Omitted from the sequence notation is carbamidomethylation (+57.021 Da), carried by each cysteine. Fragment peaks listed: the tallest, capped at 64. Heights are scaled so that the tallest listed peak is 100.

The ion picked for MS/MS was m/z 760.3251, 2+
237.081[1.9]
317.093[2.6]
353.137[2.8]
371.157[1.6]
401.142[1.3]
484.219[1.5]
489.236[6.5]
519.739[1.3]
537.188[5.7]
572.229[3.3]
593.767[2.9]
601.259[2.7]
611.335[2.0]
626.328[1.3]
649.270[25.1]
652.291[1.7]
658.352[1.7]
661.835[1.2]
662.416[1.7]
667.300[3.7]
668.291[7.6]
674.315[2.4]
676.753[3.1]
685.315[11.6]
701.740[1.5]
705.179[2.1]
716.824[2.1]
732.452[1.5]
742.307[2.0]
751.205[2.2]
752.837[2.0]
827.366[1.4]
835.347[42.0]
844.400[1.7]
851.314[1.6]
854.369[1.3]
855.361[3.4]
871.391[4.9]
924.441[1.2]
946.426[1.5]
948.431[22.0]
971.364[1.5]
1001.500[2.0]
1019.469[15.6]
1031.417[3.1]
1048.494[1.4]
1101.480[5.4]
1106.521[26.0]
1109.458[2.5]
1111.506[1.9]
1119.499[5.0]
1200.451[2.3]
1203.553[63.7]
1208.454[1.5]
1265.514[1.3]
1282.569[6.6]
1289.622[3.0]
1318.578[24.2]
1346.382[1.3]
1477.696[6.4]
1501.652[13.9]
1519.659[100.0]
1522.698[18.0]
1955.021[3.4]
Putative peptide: SNDPSALWCGEAGR
Match probability: 99%
Modified residues: only the fixed ones
Molecular formula: C62H94N20O23S
Precursor mass error: -10.8 ppm
Bond coverage: 7 of 13
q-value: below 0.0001
Organism: Periconia digitata
Order taken from the database: S1-N2, P4-S5, G10-R14
Fragment annotation:
int(DPSA): 371.157
y5: 489.236
b6: 572.229
y11-NH3(2+): 593.767
y6: 649.270
b7-H2O: 667.300
b7-NH3: 668.291
b7: 685.315
y7: 835.347
b8-NH3: 854.369
b8: 871.391
y8: 948.431
y9: 1019.469
b9: 1031.417
b11-NH3: 1200.451
y11: 1203.553
y12: 1318.578
prec: 1519.659

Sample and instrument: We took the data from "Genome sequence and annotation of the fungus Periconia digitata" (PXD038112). Material from Periconia digitata was analysed. The peptides come from proteins digested with trypsin. Data acquired on timsTOF Pro.